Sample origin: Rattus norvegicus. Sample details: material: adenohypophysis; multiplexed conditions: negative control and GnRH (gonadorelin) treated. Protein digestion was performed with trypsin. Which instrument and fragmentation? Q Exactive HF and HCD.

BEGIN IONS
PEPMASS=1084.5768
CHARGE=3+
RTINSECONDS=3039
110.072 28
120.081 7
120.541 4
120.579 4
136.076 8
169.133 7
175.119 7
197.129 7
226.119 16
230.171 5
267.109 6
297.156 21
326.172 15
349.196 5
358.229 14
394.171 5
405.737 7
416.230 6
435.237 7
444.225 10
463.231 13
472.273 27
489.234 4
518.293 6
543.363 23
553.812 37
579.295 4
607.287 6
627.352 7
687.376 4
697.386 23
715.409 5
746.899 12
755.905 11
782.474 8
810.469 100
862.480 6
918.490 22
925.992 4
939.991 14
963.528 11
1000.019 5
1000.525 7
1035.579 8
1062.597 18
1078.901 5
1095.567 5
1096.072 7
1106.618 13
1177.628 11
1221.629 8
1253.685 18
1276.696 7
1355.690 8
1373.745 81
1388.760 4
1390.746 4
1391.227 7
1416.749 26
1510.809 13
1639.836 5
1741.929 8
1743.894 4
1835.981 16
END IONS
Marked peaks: {"y1": 175.119, "y5": 543.363, "y7": 715.409, "y8": 862.480, "y9": 963.528, "y10": 1062.597, "y11": 1177.628, "y12": 1276.696, "y13": 1373.745, "y13^2": 687.376, "y14": 1510.809, "y14^2": 755.905, "y15": 1639.836, "y17": 1835.981, "y17^2": 918.490, "y18^2": 1000.019, "y22^2": 1221.629, "b1": 358.229, "b2": 472.273, "b4": 697.386, "b5": 810.469, "b7": 1035.579, "b8": 1106.618, "b9": 1253.685, "b10": 1416.749, "b13": 1741.929, "b14^2": 939.991, "b17^2": 1095.567, "y14-H2O^2": 746.899, "a5": 782.474, "a10": 1388.760, "precursor-NH3^3": 1078.901, "internal PV-CO": 169.133, "internal PV": 197.129, "internal PQ": 226.119, "internal EH": 267.109, "internal PQA": 297.156, "internal PVE": 326.172, "internal PQAF": 444.225, "internal PVEH": 463.231, "internal YPVE": 489.234, "internal PQAFY": 607.287, "immonium H": 110.072, "immonium F": 120.081, "immonium Y": 136.076, "cleaved tag": 230.171, "y18^2 13C": 1000.525, "b17^2 13C": 1096.072}
Likeliest peptide: (+229.16)-QNPQLPQAFYPVEHPVDVTFGDILAAR
ID confidence: 0.99
Formula: C147[13C]4H228N37[15N]O42 | Calculated monoisotopic mass: 3250.6978 Da | Error: +3.3 ppm | Explained intensity: 86% | Bond coverage: 19 of 26 | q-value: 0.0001 | Protein match: Peptidylglycine alpha-amidating monooxygenase (Pam, P14925) | Protein's organism: Rattus norvegicus